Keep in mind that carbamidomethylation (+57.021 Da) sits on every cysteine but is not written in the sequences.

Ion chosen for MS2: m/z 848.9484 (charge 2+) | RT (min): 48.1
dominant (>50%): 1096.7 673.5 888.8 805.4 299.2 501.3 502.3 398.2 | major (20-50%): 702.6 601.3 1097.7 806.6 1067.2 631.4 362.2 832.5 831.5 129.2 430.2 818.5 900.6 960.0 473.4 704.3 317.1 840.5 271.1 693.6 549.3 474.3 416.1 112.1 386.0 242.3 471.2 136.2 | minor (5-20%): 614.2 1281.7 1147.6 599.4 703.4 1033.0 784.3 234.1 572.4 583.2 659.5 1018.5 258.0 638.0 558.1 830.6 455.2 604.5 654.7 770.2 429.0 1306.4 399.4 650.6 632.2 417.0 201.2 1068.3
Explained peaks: {"129.2": "y1-H2O", "234.1": "y2", "299.2": "b3-H2O", "317.1": "b3", "398.2": "b4-H2O", "399.4": "b4-H2O isotope", "416.1": "b4", "455.2": "b5-H2O", "473.4": "b5", "601.3": "b6", "673.5": "y6", "770.2": "y16 2+", "900.6": "y9", "1096.7": "y11", "1097.7": "y11 isotope", "1281.7": "y13"}
Leading candidate: (+43.01)-DGTVGQPVAGVPKVDSK
Confidence: 80%
Alternatives: another sequence or form (20%)
Measured neutral mass: 1695.882 Da

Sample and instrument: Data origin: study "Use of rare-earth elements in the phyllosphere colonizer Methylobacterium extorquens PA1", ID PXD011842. Sampled organism(s): Methylorubrum extorquens PA1. The study examines how rare-earth elements such as La3+ regulate methanol dehydrogenases and other proteins in the phyllosphere bacterium Methylobacterium extorquens PA1. Proteomes of bacteria recovered from Arabidopsis thaliana leaves (in planta) were compared with those of bacteria grown on plates, and La3+-regulated proteins were identified in defined media. Sample conditions: strain: PA1; material: bacterial cells. The protein sample was treated with trypsin for digestion. Instrument: Orbitrap Fusion; fragmentation: HCD. Low-resolution MS/MS; allow 0.5 m/z on fragment masses.